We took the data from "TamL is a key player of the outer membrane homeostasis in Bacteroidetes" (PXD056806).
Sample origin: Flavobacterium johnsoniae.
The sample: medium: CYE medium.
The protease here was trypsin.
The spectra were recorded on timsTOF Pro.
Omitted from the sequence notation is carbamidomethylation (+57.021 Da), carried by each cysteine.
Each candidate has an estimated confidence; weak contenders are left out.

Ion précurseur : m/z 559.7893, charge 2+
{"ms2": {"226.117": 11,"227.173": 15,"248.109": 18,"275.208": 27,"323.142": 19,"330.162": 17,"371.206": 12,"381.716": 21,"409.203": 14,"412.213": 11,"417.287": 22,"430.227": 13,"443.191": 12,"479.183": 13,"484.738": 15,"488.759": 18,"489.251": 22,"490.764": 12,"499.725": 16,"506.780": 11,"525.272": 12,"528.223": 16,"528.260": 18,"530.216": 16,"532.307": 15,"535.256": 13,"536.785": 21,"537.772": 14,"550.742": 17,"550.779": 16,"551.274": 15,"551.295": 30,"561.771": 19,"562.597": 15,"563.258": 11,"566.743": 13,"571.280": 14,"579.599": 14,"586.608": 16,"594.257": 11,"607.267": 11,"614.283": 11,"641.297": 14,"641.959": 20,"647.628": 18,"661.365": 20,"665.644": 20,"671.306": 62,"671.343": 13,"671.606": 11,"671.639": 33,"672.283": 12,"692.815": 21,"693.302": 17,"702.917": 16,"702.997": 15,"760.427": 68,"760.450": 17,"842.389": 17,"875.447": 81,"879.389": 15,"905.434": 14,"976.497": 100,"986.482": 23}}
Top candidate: AATDVEN(deam)AAKK (confident)
Chemical formula: C46H79N13O19 | Calculated mass: 1117.5615 Da | Stretches of unproven order: V5-E6
Fragment assignments:
mz,ion
275.208,y2
417.287,y4
532.307,y5
760.427,y7
875.447,y8
976.497,y9
488.759,y9++
226.117,b3-H2O
550.779,precursor-H2O++
551.274,precursor-NH3++